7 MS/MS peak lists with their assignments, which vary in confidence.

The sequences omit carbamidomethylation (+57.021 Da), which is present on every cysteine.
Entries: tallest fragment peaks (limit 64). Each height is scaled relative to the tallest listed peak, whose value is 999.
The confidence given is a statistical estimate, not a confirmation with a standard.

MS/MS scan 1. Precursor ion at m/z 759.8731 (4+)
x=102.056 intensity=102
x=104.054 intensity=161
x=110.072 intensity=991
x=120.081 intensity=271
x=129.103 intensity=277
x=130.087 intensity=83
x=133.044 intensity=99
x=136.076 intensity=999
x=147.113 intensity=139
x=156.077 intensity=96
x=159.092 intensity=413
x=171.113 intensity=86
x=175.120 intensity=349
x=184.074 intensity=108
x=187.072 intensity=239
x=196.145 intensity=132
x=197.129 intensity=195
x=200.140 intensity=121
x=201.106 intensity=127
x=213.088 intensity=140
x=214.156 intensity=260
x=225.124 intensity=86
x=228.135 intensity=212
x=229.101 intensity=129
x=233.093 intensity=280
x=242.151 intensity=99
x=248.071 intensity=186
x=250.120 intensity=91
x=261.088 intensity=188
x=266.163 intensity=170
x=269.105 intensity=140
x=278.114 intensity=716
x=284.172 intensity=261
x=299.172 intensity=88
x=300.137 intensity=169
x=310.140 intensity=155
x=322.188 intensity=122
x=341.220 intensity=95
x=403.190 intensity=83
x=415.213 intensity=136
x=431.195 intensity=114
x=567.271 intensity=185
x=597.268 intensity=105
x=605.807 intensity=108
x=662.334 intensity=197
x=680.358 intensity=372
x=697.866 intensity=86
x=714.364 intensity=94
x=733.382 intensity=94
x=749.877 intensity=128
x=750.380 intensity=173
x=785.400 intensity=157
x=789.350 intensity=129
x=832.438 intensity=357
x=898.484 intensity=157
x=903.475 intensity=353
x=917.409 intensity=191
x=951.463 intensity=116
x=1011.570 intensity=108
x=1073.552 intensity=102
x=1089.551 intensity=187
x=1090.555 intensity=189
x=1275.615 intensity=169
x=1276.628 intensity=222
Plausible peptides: {"YNLGVSCINIGCHAEAAGHLLAALDMHK picked at isotope +1": "85%"}
Modifications: only the fixed ones
Monoisotopic mass: 3034.4576 Da
Order taken from the database: Y1-N2, L3-I10, G11-H19, A23-D25
Peak labels: 136.076 is imm. Y | 110.072 is imm. H | 278.114 is b2 | 129.103 is y1-18 | 284.172 is y2 | 261.088 is b2-17 | 266.163 is y2-18 | 104.054 is imm. M | 898.484 is y8 | 785.400 is y7 | 147.113 is y1 | 415.213 is y3 | 951.463 is y18(2+) | 431.195 is b4-17 | 1011.570 is y9 | 102.056 is imm. E | 133.044 is imm. C(cam) | 341.220 is int INI | 714.364 is y6 | 250.120 is a2 | 130.087 is y1-17

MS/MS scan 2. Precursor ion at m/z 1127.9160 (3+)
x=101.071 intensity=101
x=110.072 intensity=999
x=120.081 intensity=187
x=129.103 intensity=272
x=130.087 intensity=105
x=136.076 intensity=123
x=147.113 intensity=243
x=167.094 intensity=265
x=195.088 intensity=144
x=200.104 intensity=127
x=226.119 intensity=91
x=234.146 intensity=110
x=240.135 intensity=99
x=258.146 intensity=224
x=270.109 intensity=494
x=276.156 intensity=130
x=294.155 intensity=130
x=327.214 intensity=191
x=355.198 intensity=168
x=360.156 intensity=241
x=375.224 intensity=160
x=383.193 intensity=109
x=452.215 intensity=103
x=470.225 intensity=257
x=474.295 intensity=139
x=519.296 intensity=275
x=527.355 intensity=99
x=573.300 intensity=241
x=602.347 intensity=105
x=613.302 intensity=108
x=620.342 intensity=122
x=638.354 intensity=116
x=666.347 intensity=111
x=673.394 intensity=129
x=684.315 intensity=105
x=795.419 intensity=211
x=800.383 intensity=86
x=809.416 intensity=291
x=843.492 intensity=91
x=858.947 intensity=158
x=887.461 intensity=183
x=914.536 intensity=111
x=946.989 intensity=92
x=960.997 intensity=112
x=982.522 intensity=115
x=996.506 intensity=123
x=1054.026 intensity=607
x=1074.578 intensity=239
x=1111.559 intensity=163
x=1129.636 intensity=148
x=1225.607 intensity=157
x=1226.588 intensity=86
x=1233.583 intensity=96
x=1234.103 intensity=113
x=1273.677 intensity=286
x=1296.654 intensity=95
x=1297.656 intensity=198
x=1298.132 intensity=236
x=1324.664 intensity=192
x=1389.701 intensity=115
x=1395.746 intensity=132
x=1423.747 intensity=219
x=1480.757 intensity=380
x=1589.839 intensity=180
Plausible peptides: {"GIRPFTFYEGGVVGHVGFADPFDAGLAQVVEK picked at isotope +2": "99%"}
Modifications: none
Monoisotopic mass: 3378.7037 Da
Order taken from the database: G1-R3, P4-Y8, P21-D23, G25-L26
Peak labels: 110.072 is imm. H | 1054.026 is b20(2+) | 1480.757 is b14 | 809.416 is b15(2+) | 1273.677 is y12 | 129.103 is y1-18 | 167.094 is int GH-28 | 147.113 is y1 | 360.156 is int DPF | 258.146 is y2-18 | 1423.747 is b13 | 1324.664 is b12 | 327.214 is b3 | 120.081 is imm. F | 887.461 is b17(2+) | 1111.559 is b9 | 375.224 is y3 | 858.947 is b16(2+) | 1225.607 is b11 | 195.088 is int GH | 474.295 is y4 | 1395.746 is a13 | 294.155 is int VGH | 276.156 is y2 | 673.394 is y6 | 200.104 is int AQ | 136.076 is imm. Y | 996.506 is b19(2+) | 1389.701 is b27(2+) | 982.522 is b8 | 960.997 is b18(2+) | 914.536 is y9 | 613.302 is b11(2+) | 602.347 is y5 | 130.087 is y1-17 | 101.071 is imm. Q | 1233.583 is b23(2+) | 843.492 is y8

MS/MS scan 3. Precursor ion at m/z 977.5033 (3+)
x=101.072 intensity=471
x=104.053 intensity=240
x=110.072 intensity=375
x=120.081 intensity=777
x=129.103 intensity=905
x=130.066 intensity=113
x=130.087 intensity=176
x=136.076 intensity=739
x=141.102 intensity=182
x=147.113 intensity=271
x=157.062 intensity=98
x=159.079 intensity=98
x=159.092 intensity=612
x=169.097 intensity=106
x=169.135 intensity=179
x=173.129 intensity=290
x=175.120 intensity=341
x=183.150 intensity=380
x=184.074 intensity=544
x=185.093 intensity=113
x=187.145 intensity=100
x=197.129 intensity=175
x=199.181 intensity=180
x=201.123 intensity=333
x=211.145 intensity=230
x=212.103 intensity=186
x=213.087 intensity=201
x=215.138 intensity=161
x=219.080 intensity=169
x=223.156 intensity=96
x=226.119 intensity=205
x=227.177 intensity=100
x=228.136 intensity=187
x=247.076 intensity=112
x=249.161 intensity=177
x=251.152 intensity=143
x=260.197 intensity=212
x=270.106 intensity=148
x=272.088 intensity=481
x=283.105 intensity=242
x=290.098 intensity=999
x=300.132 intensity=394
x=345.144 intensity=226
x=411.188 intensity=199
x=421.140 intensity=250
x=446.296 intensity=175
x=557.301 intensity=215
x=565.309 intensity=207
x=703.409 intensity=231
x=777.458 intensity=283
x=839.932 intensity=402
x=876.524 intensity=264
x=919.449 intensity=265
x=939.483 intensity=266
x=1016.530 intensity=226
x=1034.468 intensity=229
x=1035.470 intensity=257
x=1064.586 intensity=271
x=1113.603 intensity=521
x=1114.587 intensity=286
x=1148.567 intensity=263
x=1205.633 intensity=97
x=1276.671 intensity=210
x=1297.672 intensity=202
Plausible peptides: {"SSDMVNSIINRPALGNFPPTDWASVLK picked at isotope +1": "85%"}
Modifications: none
Monoisotopic mass: 2928.4804 Da
Order taken from the database: S1-D3, N6-F17, P19-D21, W22-A23, S24-V25
Peak labels: 290.098 is b3 | 129.103 is y1-18 | 120.081 is imm. F | 159.092 is imm. W | 1113.603 is y10 | 272.088 is b3-18 | 147.113 is y1 | 421.140 is b4 | 104.053 is imm. M | 703.409 is y6 | 1016.530 is y9 | 557.301 is y10(2+) | 260.197 is y2 | 411.188 is int PPTD | 130.087 is y1-17 | 446.296 is y4 | 215.138 is y4-17(2+) | 157.062 is b2-18 | 1205.633 is y22(2+)

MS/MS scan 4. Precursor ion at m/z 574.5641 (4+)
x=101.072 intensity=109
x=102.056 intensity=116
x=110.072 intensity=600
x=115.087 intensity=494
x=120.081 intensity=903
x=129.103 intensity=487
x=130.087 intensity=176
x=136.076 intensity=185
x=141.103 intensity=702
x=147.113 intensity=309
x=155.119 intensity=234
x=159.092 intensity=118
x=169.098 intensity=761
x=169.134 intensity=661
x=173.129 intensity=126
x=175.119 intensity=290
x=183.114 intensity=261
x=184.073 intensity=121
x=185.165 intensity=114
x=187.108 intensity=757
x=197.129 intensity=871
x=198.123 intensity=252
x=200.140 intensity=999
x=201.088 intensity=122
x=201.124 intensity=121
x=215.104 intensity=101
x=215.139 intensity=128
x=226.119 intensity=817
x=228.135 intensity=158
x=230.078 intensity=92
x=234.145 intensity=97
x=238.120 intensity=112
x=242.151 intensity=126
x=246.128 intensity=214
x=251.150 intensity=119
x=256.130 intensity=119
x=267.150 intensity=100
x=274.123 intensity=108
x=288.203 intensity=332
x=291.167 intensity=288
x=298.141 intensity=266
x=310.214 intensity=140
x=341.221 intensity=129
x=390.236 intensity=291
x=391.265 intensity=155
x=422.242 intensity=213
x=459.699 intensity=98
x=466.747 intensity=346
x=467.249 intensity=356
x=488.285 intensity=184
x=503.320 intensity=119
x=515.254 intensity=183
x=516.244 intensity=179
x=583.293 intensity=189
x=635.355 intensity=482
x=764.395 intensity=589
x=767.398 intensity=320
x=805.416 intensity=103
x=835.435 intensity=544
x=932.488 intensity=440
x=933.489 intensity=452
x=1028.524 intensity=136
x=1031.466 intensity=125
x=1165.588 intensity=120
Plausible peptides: {"NLPQPVIPASIHCDHLIVGSK": "90%"}
Modifications: only the fixed ones
Monoisotopic mass: 2294.2205 Da
Peptide ends: one end was not made by the enzyme
Order taken from the database: N1-L2, P3-I7, P8-I11, C13-L16
Peak labels: 200.140 is a2 | 187.108 is y4-17(2+) | 110.072 is imm. H | 129.103 is y1-18 | 767.398 is y14(2+) | 147.113 is y1 | 390.236 is y4 | 291.167 is y3 | 422.242 is int PQPV | 583.293 is y10(2+) | 130.087 is y1-17 | 228.135 is b2 | 310.214 is int PVI | 1028.524 is y9 | 1165.588 is y10 | 503.320 is y5 | 256.130 is int PAS | 238.120 is int PAS-18 | 101.072 is imm. Q | 234.145 is y2

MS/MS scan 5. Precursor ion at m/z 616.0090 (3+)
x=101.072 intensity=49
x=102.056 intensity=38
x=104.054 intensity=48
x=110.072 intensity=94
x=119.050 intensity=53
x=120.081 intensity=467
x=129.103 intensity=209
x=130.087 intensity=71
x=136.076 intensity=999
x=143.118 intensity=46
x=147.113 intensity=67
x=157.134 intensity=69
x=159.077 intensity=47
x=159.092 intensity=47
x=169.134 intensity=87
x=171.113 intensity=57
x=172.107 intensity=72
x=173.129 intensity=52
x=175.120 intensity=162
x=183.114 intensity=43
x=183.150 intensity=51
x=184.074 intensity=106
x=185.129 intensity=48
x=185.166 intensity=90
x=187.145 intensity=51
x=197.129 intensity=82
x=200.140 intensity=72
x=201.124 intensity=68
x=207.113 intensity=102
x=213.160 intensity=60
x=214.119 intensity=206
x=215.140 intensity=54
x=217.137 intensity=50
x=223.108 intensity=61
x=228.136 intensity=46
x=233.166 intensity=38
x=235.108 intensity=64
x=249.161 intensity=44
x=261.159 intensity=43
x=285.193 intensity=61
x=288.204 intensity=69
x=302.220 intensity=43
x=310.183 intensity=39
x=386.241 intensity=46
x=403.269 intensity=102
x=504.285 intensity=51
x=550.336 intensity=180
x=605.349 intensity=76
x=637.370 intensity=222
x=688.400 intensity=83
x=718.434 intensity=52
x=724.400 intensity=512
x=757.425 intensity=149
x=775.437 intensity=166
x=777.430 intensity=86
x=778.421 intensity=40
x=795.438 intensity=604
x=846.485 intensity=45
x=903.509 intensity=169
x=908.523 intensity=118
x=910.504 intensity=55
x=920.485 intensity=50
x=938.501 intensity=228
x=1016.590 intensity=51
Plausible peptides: {"KVEFLASYLASSFTLR(me)": "60%"}
Peak labels: 136.076 is imm. Y | 795.438 is y7 | 724.400 is y6 | 120.081 is imm. F | 938.501 is b8 | 637.370 is y5 | 550.336 is y4 | 775.437 is b7 | 757.425 is b7-18 | 908.523 is y8 | 403.269 is y3 | 207.113 is int SF-28 | 777.430 is y7-18 | 688.400 is b6 | 197.129 is int TL-18 | 172.107 is y1-17 | 157.134 is int LA-28 | 235.108 is int SF | 285.193 is y2-17 | 910.504 is a8 | 215.140 is int TL | 504.285 is b4 | 187.145 is int TL-28 | 920.485 is b8-18 | 185.129 is int LA | 159.077 is int AS | 386.241 is y3-17 | 261.159 is int FL | 302.220 is y2 | 310.183 is y5-18(2+) | 233.166 is int FL-28 | 102.056 is imm. E

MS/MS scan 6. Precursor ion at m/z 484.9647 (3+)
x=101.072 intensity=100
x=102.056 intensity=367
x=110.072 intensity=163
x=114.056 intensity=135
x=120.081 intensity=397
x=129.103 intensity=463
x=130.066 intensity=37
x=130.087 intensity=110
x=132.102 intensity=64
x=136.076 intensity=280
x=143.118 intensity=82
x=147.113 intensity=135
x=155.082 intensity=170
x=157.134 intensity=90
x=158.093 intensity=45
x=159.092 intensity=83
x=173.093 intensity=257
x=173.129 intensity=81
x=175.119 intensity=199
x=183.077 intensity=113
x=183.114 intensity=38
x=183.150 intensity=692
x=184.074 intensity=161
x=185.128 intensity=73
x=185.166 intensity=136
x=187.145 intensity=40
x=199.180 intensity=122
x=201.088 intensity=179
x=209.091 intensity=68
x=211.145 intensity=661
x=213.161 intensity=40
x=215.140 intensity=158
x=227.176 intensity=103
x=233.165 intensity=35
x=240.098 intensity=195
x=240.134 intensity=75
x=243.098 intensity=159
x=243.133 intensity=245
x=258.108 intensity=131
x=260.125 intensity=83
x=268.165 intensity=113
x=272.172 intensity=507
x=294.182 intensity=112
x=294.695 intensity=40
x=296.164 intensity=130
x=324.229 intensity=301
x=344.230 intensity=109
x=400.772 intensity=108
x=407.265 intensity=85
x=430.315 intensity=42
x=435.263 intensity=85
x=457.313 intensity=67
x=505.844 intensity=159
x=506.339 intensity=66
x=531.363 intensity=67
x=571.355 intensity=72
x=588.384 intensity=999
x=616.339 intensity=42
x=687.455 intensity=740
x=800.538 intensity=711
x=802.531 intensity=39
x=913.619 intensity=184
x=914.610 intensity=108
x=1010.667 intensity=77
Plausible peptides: {"EALEPLLVGTLK(me)R": "90%"}
Modifications: methylation on K12
Monoisotopic mass: 1451.8712 Da
Order taken from the database: E1-A2, L3-E4, L11-K12
Peak labels: 588.384 is y5 | 687.455 is y6 | 800.538 is y7 | 102.056 is a1 | 324.229 is int PLL | 173.093 is a2 | 175.119 is y1 | 913.619 is y8 | 201.088 is b2 | 505.844 is y9(2+) | 296.164 is b3-18 | 183.077 is b2-18 | 344.230 is y6(2+) | 400.772 is y7(2+) | 1010.667 is y9 | 571.355 is y5-17 | 457.313 is y8(2+) | 531.363 is y4 | 158.093 is y1-17 | 430.315 is y3 | 294.695 is y5(2+)

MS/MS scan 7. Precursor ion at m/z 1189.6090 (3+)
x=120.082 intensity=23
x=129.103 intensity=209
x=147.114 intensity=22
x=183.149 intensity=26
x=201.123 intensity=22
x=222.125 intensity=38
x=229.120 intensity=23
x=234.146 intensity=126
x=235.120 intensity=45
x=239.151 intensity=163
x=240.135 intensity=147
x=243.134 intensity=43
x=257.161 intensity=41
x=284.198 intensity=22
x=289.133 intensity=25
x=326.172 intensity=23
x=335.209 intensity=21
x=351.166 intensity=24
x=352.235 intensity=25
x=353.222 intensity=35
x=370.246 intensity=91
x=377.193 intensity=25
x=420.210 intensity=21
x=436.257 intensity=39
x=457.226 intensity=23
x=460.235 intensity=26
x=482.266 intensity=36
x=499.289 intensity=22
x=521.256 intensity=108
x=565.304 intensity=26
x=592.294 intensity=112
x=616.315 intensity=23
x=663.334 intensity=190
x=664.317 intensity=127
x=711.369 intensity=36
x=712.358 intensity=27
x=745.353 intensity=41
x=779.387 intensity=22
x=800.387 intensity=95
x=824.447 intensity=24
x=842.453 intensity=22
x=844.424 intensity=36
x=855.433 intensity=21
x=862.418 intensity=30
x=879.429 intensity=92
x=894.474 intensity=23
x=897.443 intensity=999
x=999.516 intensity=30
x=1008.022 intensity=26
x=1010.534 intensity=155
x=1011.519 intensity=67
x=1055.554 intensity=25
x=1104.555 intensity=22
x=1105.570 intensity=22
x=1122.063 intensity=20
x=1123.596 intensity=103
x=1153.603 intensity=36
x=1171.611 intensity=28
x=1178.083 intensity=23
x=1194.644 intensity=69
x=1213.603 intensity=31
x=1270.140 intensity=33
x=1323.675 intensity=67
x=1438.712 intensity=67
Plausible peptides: {"QKIETELETVCKDVLEVLDEALIPHAATGESK picked at isotope +1": "99%"}
Modifications: only the fixed ones
Monoisotopic mass: 3564.8233 Da
Order taken from the database: Q1-K2, T5-L7, E8-V10, C11-V17, G29-E30
Peak labels: 897.443 is y9 | 129.103 is y1-18 | 663.334 is y7 | 239.151 is b2-18 | 1010.534 is y10 | 240.135 is b2-17 | 234.146 is y2 | 592.294 is y6 | 521.256 is y5 | 1123.596 is y11 | 800.387 is y8 | 879.429 is y9-18 | 370.246 is b3 | 1194.644 is y12 | 1323.675 is y13 | 1438.712 is y14 | 235.120 is int PH | 243.134 is int IE | 257.161 is b2 | 1153.603 is b10-18 | 711.369 is b6-18 | 482.266 is b4-17 | 353.222 is b3-17 | 1270.140 is b22-17(2+) | 1213.603 is b21-17(2+) | 999.516 is b17-17(2+) | 1171.611 is b10 | 712.358 is b6-17 | 1008.022 is b17(2+) | 377.193 is int PHAA | 1055.554 is b18-18(2+) | 289.133 is int CK | 352.235 is b3-18 | 824.447 is b7-18 | 457.226 is int DVLE | 1178.083 is b20-17(2+) | 229.120 is int EV | 147.114 is y1 | 201.123 is int TV | 499.289 is b4 | 842.453 is b7 | 779.387 is b13-17(2+) | 420.210 is y4 | 1122.063 is b19(2+)

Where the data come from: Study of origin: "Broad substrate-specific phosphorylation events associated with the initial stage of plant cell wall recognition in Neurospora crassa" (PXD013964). The sample comes from Neurospora crassa. Conditions of this sample: strain: FGSC 2489; genotype: wild type; medium: Vogel's salts, pre-grown on 2% sucrose; treatment: cellobiose; dose: 0.5%; time: 2 minute. The protease used was trypsin. Acquisition was done on Q Exactive.